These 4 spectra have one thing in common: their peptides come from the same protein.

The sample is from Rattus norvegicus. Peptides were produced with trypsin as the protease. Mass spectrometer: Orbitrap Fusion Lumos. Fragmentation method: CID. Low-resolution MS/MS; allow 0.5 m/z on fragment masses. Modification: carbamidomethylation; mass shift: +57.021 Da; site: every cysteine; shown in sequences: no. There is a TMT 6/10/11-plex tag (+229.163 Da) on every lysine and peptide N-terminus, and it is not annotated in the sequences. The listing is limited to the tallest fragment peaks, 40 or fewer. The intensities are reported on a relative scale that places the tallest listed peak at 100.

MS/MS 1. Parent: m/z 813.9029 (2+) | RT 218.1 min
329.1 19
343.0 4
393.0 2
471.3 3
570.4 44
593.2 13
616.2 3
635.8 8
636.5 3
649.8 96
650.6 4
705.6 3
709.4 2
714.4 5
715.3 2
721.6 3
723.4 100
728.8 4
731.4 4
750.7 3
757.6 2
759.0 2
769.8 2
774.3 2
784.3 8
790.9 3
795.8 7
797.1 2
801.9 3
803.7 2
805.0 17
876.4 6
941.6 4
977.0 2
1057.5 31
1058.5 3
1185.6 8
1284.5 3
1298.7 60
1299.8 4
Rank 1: IQVPNCDEIFY
ID confidence: very high, 99%
Fragment ions: y2 (329.1), b2 (471.3), b3 (570.4), precursor-H2O^2 (805.0), b6 (941.6), y8 (1057.5), y8 iso1 (1058.5), b8 (1185.6), y10 (1284.5), b9 (1298.7), b9 iso1 (1299.8)

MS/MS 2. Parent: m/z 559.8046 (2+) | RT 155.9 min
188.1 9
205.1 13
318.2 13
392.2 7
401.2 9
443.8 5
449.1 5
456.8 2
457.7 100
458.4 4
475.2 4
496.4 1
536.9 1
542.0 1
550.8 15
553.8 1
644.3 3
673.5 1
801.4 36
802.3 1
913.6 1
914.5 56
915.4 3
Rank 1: GTSPTQIW
ID confidence: very high, 99%
Fragment ions: y1-NH3 (188.1), y1 (205.1), y2 (318.2), b3 (475.2), precursor-H2O^2 (550.8), y5 (644.3), b6 (801.4), b6 iso1 (802.3), b7 (914.5), b7 iso1 (915.4)

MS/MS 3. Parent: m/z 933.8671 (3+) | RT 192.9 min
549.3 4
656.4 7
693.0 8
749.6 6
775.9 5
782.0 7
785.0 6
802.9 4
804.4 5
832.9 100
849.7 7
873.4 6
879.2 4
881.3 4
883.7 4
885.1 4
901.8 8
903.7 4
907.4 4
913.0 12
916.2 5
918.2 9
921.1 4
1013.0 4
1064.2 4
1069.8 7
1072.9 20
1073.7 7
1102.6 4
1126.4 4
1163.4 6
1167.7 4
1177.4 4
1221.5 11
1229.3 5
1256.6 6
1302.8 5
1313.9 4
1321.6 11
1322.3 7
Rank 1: LVVDNKQEIAEAQQLITICR
ID confidence: high, 90%
Fragment ions: y4 (549.3), b4 (656.4), b8^2 (693.0), b11^2 (849.7), b12^2 (885.1), y7 (903.7), b15^2 (1069.8), y16^2 (1072.9), b16^2 (1126.4), y19^2 (1229.3), y11 (1302.8)

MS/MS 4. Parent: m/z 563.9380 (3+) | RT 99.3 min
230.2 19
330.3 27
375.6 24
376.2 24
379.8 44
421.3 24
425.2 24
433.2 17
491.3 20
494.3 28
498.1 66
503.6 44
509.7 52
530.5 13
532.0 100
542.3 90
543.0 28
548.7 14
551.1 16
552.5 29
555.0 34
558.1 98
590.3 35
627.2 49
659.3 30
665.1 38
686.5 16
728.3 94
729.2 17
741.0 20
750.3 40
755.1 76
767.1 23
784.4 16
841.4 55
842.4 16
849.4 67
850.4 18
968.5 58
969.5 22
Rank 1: TCVCVLTGHNHY
ID confidence: very high, 99%
Fragment ions: y7^2 (421.3), b5^2 (425.2), y3 (433.2), b2 (491.3), b11^3 (503.6), y9^2 (551.1), precursor-H2O^3 (558.1), b3 (590.3), y5 (627.2), b10^2 (686.5), y6 (728.3), y6 iso1 (729.2), b4 (750.3), b11^2 (755.1), y7 (841.4), y7 iso1 (842.4), b5 (849.4), b5 iso1 (850.4)

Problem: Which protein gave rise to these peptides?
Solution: Coatomer subunit alpha (Copa, G3V6T1).

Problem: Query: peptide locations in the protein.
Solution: TCVCVLTGHNHY (129-140), IQVPNCDEIFY (451-461), GTSPTQIW (916-923), LVVDNKQEIAEAQQLITICR (1042-1061).

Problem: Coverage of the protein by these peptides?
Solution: covered=51; length=1227 residues; coverage=4%